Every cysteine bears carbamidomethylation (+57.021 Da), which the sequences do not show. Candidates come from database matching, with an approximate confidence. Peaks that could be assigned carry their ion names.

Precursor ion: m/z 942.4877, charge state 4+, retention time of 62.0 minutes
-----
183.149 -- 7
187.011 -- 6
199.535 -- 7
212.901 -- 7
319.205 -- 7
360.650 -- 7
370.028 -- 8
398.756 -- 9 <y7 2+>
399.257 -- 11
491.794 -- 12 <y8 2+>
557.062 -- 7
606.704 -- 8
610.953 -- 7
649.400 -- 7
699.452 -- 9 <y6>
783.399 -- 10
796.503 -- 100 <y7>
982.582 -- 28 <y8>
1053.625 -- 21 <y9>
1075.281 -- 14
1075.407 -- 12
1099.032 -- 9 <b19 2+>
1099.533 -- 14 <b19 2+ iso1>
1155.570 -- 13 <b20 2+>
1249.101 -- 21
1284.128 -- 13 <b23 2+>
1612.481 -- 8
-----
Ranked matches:
#1 EIDMLQELTKQVEGHTICALGEAFAWPIQGLIR, 60%

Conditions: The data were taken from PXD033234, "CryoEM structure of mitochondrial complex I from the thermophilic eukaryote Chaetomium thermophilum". The sample was prepared from Thermochaetoides thermophila. Sample conditions: material: purified mitochondrial complex I. Enzyme used for proteolysis: trypsin. For these measurements the instrument was Orbitrap Fusion Lumos and fragmentation was done by HCD.